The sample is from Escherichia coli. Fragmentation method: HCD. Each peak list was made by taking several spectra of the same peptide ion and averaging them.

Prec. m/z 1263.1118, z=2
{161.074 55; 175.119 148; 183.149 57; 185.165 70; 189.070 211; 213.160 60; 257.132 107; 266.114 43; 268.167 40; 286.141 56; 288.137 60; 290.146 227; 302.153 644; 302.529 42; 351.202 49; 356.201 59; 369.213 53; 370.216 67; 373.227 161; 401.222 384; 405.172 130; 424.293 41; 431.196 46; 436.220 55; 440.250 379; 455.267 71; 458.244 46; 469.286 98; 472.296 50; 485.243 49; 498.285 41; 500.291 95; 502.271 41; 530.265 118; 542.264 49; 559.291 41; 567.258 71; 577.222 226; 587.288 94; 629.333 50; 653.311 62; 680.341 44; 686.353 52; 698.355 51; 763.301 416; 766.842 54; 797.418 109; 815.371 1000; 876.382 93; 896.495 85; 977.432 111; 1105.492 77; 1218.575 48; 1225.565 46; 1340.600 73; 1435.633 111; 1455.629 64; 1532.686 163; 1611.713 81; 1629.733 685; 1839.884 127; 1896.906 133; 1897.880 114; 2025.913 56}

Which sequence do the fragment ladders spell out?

The 2+ precursor at m/z 1263.1118 corresponds to a neutral mass of 2524.209 Da.

Here is the y series, read from the C-terminus and starting from water plus a proton (19.018):
y1 175.119: +156.101 = R
y2 290.146: +115.027 = D
y3 405.172: +115.026 = D
y5 577.222: +172.050 = a mass that would fit D + G
y6 763.301: +186.079 = W
y7 876.382: +113.081 = L/I
y8 977.432: +101.050 = T
y9 1105.492: +128.060 = Q
y10 1218.575: +113.083 = L/I
y12 1435.633: +217.058 = a mass that would fit C + N
y13 1532.686: +97.053 = P
y14 1629.733: +97.047 = P
y16 1839.884: +210.151 = a mass that would fit L/I + P
y17 1896.906: +57.022 = G
Delta mass, final y ion to intact peptide (MH+): 628.31 = a stretch of undetermined residues

For the b series, read from the N-terminus and start from a proton (1.007):
b2 189.070: +188.063 = a mass that would fit G + M, or S + T
b3 302.153: +113.083 = L/I
b4 401.222: +99.069 = V
b5 500.291: +99.069 = V
b6 629.333: +129.042 = E
b7 686.353: +57.020 = G
b9 896.495: +210.142 = a mass that would fit L/I + P

Result: {188.063}LVVEG{210.142}PP{217.058}LQTLW{172.050}DDR, incomplete where a mass is shown. Leu and Ile weigh the same, so both are written L.

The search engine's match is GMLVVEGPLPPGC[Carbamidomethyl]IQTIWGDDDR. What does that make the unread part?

Gap 188.063 -> GM (188.062)
Gap 210.142 -> PL (210.137)
Gap 217.058 -> GC[Carbamidomethyl] (217.052)
Gap 172.050 -> GD (172.048)
Peptide mass: 2524.209 Da (calculated).

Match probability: 0.99
Assignments: y1 +R = 175.119 | y2 +D = 290.146 | y3 +D = 405.172 | y5 +GD = 577.222 | y6 +W = 763.301 | y7 +I = 876.382 | y8 +T = 977.432 | y9 +Q = 1105.492 | y10 +I = 1218.575 | y12 +GC[Carbamidomethyl] = 1435.633 | y13 +P = 1532.686 | y13++ = 766.842 | y14 +P = 1629.733 | y14++ = 815.371 | y16 +PL = 1839.884 | y17 +G = 1896.906 | b2 +GM = 189.070 | b3 +L = 302.153 | b4 +V = 401.222 | b5 +V = 500.291 | b6 +E = 629.333 | b7 +G = 686.353 | b9 +PL = 896.495 | y14-H2O = 1611.713 | a2 = 161.074 | a4 = 373.227 | a5 = 472.296 | internal LV-CO = 185.165 | internal LV = 213.160 | internal GPL = 268.167 | internal VEG = 286.141 | internal TIWG = 458.244 | internal PPGC[Carbamidomethyl]IQ = 653.311 | y17 iso1 = 1897.880